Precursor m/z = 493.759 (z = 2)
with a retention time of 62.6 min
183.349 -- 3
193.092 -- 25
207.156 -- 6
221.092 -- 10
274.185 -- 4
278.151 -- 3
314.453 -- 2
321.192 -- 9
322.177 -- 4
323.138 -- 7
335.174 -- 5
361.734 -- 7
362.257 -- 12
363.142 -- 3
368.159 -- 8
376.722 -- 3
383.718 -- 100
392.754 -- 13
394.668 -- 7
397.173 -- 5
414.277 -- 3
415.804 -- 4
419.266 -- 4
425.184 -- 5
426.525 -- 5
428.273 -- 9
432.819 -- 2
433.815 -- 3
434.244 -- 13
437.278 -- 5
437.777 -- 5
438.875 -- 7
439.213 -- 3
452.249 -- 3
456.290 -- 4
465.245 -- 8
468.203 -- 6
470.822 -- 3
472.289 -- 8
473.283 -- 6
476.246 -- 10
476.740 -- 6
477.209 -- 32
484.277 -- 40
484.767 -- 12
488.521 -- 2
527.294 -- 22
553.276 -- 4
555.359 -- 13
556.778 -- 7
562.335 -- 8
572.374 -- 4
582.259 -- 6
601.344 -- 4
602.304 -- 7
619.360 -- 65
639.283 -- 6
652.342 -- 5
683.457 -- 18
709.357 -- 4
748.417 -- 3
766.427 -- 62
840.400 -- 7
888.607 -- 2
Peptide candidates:
1) GYFGKVGMK | very high, 99%
Chemical formula: C46H71N11O11S
Calculated monoisotopic mass: 985.5055 Da
Explained intensity: 44%
Protein: Large ribosomal subunit protein uL15 (RPL27A, P46776)
Protein's organism: Homo sapiens
Observed mass: 985.503 Da
Residues the ladder does not order: none
Peak annotations: 221.092 is b2 | 278.151 is y2 | 335.174 is y3 | 368.159 is b3 | 383.718 is y7++ | 425.184 is b4 | 434.244 is y4 | 465.245 is y8++ | 553.276 is b5 | 562.335 is y5 | 619.360 is y6 | 652.342 is b6 | 709.357 is b7 | 766.427 is y7 | 840.400 is b8

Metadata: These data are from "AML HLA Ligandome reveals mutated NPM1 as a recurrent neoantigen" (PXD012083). The sample originates from Homo sapiens. Recorded for this sample: material: peripheral blood mononuclear cells; clinical group: acute myeloid leukemia; extract: HLA-bound peptides (immunoprecipitation). Proteolytic digestion was not part of the sample preparation. The fragmentation method was CID.